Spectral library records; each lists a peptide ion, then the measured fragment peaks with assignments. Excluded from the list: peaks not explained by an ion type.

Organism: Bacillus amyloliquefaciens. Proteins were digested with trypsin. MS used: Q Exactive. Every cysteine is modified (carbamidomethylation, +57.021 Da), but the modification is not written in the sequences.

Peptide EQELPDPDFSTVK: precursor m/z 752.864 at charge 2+
101.071 6 Q immonium
102.055 16 a1
120.081 4 F immonium
129.102 10 y1-H2O
130.086 3 y1-NH3
147.113 10 y1
207.113 16 internal FS-CO
213.087 15 internal PD
235.107 4 internal FS
240.098 100 b2-H2O
241.080 6 b2-NH3
258.108 25 b2
360.156 3 internal PDF
369.140 66 b3-H2O
387.151 24 b3
397.209 3 y7(2+)
434.261 12 y4
447.189 4 internal PDFS
503.249 3 y9(2+)
572.236 5 internal PDPDF
581.328 21 y5
793.408 90 y7
908.429 5 y8
1005.489 98 y9
1118.568 12 y10
Match probability: 99%

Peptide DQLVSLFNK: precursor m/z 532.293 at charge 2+
120.081 32 F immonium
129.102 31 y1-H2O
147.113 9 y1
216.096 9 a2
227.067 23 b2-NH3
244.093 100 b2
261.155 39 y2
408.223 16 y3
521.308 13 y4
608.337 32 y5
707.407 10 y6
Match probability: 99%

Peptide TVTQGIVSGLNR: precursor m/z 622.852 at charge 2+
101.071 10 Q immonium
173.129 85 a2
186.087 5 internal QG
201.124 33 b2
230.113 24 internal TQ
287.133 18 internal TQG
302.171 6 b3
459.268 7 y4
546.298 33 y5
645.368 52 y6
758.445 8 y7
815.473 100 y8
926.512 5 y9-NH3
943.530 21 y9
1044.581 54 y10
Match probability: 99%